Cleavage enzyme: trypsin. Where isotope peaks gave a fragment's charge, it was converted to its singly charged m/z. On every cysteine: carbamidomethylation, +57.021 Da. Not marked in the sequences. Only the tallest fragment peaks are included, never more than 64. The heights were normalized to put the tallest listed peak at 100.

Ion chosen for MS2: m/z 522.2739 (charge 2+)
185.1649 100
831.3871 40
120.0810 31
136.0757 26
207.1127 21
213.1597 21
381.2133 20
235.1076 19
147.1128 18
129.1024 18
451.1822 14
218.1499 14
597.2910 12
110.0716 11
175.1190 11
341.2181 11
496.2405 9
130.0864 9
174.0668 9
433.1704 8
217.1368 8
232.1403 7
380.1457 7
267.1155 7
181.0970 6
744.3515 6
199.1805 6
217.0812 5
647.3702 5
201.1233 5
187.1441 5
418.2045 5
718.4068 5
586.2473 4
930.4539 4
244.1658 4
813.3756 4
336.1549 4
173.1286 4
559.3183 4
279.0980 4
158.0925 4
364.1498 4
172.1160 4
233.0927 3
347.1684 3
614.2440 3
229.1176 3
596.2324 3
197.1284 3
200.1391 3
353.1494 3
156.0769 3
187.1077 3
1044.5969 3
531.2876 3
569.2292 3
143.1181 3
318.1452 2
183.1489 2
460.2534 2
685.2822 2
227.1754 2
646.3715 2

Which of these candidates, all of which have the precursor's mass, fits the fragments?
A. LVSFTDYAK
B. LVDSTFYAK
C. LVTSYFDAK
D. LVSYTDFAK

Chosen: A (LVSFTDYAK).

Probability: 99%
Marked peaks: 185.1649 (a2), 831.3871 (y7), 120.0810 (immonium F), 136.0757 (immonium Y), 207.1127 (int SF-CO), 213.1597 (b2), 381.2133 (y3), 235.1076 (int SF), 147.1128 (y1), 129.1024 (y1-H2O), 451.1822 (int SFTD), 218.1499 (y2), 597.2910 (y5), 496.2405 (y4), 130.0864 (y1-NH3), 380.1457 (int TDY), 744.3515 (y6), 217.0812 (int TD), 201.1233 (y2-NH3), 930.4539 (y8), 813.3756 (y7-H2O), 336.1549 (int SFT), 279.0980 (int DY), 364.1498 (int FTD), 200.1391 (y2-H2O), 187.1077 (int VS), 318.1452 (int SFT-H2O)